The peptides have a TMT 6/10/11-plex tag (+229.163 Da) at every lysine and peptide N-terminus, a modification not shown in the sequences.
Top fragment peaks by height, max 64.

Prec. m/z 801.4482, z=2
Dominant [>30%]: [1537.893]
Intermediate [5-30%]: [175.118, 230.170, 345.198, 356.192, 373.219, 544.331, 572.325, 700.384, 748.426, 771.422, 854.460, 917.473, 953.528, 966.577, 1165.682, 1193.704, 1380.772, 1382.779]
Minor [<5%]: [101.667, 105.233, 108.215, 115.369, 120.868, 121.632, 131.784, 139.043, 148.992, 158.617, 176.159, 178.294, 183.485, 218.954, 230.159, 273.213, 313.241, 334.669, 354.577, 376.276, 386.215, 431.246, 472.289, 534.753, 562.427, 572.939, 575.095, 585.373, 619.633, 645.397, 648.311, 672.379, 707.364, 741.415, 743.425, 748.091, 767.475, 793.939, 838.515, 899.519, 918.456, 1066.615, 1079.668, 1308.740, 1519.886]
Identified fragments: 175.118: y1 +R, 373.219: y3 +PT, 472.289: y4 +V, 585.373: y5 +I, 345.198: b1 +D, 572.325: b3 +NI, 700.384: b4 +Q, 771.422: b5 +A, 918.456: b6 +M[Oxidation], 356.192: y3-NH3, 767.475: y7-CH4SO, 838.515: y8-CH4SO, 966.577: y9-CH4SO, 1193.704: y11-CH4SO, 854.460: b6-CH4SO, 953.528: b7-CH4SO, 1066.615: b8-CH4SO, 1165.682: b9-CH4SO, 431.246: a2, 544.331: a3, 743.425: a5, 230.170: whole tag
Rank 1: DNIQAM[Oxidation]VIVPTR (99%)
Chemical formula: C66[13C]4H121N18[15N]O21S
Monoisotopic mass: 1600.8810 Da
Precursor mass error: +0.5 ppm
Backbone bonds with an ion: 9 of 11
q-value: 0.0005
Measured neutral mass: 1600.882 Da
Order not shown by the fragments: N2-I3, P10-T11

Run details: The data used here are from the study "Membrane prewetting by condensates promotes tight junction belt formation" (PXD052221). This one is from Canis lupus familiaris. Recorded for this sample: strain: MDCK-II. Proteins were proteolysed with trypsin. Instrument: Orbitrap Fusion Lumos.